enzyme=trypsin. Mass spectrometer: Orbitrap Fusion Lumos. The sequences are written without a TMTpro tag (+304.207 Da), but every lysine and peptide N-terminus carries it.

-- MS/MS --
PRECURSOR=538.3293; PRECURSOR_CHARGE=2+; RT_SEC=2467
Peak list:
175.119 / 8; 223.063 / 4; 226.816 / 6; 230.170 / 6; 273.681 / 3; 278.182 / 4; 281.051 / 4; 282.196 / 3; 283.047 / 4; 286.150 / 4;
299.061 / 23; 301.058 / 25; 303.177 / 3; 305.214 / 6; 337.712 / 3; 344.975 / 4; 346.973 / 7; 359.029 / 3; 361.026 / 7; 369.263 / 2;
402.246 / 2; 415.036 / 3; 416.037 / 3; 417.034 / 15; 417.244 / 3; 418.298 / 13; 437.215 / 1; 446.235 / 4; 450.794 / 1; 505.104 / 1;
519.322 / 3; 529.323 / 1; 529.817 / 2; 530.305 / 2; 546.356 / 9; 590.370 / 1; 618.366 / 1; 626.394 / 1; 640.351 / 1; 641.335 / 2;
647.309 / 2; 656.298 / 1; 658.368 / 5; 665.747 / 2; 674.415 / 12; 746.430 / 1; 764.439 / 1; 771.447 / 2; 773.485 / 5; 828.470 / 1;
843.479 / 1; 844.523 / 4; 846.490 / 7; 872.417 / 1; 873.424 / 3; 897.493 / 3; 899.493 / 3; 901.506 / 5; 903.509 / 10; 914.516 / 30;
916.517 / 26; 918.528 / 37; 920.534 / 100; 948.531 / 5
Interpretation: LQQVAGR [0.99]
Matched intensity: 17% | Cleavages seen: 6 of 6
Annotation: 175.119 y1, 303.177 y3, 402.246 y4, 530.305 y5, 658.368 y6, 418.298 b1, 546.356 b2, 674.415 b3, 773.485 b4, 844.523 b5, 286.150 y3-NH3, 641.335 y6-NH3, 529.323 parent-H2O++, 529.817 parent-NH3++, 305.214 intact tag